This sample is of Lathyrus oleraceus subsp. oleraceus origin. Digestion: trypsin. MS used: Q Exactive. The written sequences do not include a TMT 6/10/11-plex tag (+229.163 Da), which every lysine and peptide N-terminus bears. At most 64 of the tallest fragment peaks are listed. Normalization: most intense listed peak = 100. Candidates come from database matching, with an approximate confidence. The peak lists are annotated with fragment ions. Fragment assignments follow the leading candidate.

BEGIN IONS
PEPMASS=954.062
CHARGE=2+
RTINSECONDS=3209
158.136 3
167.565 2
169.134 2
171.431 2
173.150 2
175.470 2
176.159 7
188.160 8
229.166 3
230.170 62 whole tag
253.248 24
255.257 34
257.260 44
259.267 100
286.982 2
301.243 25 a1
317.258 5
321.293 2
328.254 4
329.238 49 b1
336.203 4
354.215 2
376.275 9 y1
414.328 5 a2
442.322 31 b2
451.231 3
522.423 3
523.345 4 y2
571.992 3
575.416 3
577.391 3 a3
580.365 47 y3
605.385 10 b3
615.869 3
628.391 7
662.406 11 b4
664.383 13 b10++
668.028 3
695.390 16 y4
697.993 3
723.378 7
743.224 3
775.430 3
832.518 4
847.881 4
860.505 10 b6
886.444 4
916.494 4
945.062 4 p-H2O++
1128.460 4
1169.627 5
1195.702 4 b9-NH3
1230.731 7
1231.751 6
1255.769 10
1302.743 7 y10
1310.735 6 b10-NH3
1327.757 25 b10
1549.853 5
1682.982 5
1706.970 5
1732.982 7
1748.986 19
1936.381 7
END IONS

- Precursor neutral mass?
  By the relation M = (m/z − 1.00728) × 2, M is 1906.109 Da.

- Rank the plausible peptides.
  VLYGPTPVRDGFK, high, 99%